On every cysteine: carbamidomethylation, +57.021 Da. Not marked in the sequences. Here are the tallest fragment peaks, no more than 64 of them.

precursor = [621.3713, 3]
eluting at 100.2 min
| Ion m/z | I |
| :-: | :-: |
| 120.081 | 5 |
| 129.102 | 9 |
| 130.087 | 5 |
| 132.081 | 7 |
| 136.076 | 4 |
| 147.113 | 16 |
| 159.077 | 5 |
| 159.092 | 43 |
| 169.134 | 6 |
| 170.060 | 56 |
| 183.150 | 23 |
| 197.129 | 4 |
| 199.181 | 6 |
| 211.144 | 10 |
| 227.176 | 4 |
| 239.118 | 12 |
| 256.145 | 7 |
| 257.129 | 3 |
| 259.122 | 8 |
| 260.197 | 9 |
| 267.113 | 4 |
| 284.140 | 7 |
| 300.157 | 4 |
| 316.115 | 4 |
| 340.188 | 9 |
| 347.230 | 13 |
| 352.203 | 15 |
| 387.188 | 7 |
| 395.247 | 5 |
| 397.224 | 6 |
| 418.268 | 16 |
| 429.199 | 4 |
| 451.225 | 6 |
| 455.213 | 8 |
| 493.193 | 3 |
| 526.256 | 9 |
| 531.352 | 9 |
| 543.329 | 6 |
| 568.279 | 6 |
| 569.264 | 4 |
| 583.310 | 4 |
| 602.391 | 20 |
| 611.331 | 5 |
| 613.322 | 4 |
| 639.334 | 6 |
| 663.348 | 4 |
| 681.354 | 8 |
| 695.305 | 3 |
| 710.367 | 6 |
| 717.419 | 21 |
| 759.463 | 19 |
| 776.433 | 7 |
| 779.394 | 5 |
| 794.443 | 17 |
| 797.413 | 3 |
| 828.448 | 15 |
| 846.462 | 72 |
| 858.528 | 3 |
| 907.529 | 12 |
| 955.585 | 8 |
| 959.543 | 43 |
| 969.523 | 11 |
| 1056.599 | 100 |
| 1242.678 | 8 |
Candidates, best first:
  ILISHTEIPVSALDILK (strong, 90%)
Modified residues: none
Molecular formula: C86H148N20O25
Error: -0.2 ppm
Backbone bonds with an ion: 7 of 16
Order taken from the database: I3-E7, S11-I15
Fragment annotation: 147.113: y1 | 260.197: y2 | 759.463: y7 | 858.528: y8 | 955.585: y9 | 227.176: b2 | 794.443: b7 | 907.529: b8 | 129.102: y1-H2O | 130.087: y1-NH3 | 776.433: b7-H2O | 199.181: a2

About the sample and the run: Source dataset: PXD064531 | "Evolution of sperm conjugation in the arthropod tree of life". Recorded for this sample: organism: Cuerna striata; material: spermatostyles (pooled from several males); extract: SDS-PAGE gel slice, in-gel tryptic digest; fraction: gel slice 3. The proteins were cleaved with trypsin. The measurements were made on Orbitrap Fusion Lumos.